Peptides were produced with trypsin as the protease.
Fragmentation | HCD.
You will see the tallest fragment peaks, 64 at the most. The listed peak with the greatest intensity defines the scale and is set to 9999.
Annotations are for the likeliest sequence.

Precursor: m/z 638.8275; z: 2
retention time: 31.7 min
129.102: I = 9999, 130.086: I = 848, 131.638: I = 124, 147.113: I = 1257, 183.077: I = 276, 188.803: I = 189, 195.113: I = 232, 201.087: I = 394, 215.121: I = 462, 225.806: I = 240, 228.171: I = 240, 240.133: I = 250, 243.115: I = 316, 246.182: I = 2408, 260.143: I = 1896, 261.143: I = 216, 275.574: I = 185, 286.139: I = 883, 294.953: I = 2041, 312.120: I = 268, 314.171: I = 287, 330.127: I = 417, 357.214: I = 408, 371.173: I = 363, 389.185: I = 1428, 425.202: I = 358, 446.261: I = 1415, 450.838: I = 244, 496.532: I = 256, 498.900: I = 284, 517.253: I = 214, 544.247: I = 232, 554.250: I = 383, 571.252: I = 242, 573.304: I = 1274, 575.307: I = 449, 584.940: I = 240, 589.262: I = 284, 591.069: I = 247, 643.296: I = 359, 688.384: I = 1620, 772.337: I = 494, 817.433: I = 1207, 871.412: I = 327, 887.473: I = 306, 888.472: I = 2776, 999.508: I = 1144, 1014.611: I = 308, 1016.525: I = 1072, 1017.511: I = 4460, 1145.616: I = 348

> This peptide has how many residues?
11 residues.

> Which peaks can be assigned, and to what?
* 147.113 = y1 +K
* 246.182 = y2 +V
* 446.261 = y4 +AE
* 575.307 = y5 +E
* 688.384 = y6 +L
* 817.433 = y7 +Q[Deamidated]
* 888.472 = y8 +A
* 1017.511 = y9 +E
* 1145.616 = y10 +K
* 573.304 = y10^2
* 260.143 = b2 +MK
* 389.185 = b3 +E
* 589.262 = b5 +AQ[Deamidated]
* 129.102 = y1-H2O
* 130.086 = y1-NH3
* 228.171 = y2-H2O
* 357.214 = y3-H2O
* 999.508 = y9-H2O
* 243.115 = b2-NH3
* 371.173 = b3-H2O
* 571.252 = b5-H2O
* 183.077 = EA-H2O internal
* 201.087 = EA internal
* 312.120 = EAQ[Deamidated]-H2O internal
* 314.171 = AQ[Deamidated]L internal
* 330.127 = EAQ[Deamidated] internal

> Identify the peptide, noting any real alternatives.
#1 MKEAQ[Deamidated]LEAEVK (confident, 99%)

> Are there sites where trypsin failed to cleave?
1 altogether: after K2.